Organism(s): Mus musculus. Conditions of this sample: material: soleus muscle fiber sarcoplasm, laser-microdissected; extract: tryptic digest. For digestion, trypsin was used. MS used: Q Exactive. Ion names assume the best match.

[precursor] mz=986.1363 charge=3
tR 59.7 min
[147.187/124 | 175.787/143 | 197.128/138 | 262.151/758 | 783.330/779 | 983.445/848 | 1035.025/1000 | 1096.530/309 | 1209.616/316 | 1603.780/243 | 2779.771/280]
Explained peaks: 262.151 (y2), 783.330 (y7), 983.445 (y9), 1096.530 (y10), 1209.616 (y11), 1035.025 (y18++), 197.128 (b2-H2O)
First choice: LTEDEEGNPQLQQHQLITVTMSSDSR, probability 60%